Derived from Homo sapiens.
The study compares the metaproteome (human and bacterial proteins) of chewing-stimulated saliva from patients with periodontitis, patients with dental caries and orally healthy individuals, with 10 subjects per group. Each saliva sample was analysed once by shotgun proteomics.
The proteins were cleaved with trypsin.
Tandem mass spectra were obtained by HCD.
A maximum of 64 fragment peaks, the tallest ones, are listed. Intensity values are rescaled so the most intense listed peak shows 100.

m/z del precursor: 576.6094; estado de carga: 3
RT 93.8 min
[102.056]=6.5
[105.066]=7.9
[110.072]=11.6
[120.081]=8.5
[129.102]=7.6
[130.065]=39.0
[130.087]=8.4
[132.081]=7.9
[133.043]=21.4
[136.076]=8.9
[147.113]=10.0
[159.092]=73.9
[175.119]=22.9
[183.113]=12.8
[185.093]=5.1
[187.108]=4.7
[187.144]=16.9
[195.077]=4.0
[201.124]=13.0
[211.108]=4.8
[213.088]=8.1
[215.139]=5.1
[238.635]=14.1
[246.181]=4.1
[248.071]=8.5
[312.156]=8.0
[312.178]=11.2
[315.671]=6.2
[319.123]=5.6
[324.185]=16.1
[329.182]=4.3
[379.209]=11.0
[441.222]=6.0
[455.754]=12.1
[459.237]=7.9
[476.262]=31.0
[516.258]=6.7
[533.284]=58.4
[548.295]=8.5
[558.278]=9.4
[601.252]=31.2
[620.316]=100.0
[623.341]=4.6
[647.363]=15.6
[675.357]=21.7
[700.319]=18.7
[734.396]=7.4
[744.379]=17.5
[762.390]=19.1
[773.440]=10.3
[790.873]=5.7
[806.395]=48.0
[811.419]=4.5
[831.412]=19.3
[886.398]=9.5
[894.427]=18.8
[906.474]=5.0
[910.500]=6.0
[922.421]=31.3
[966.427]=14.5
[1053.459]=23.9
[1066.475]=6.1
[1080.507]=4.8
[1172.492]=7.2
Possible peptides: {"FRANSVSC(+57.02)WSGPGFR": "secure, 99%"}
Modifications: carbamidomethylation on C8
Chemical formula: C76H110N24O21S
Calculated monoisotopic mass: 1726.7998 Da
Intensity explained: 61%
Bond coverage: 9 of 14
From protein: Keratin, type II cuticular Hb4 (KRT84, Q9NSB2)
Residues: 31-45
Taxon: Homo sapiens
Matched peaks:
y1	175.119
y3	379.209
y4	476.262
y4(2+)	238.635
y5	533.284
y6	620.316
y7	806.395
y8	966.427
y9	1053.459
y14(2+)	790.873
b6	675.357
b7	762.390
b8	922.421
y4-17	459.237
y5-17	516.258
b5-18	558.278
b7-18	744.379
a6	647.363
a7	734.396
a8	894.427
internal-SV	187.108
internal-SC(+57.02)	248.071
imm F	120.081
imm C(cam)	133.043
imm W	159.092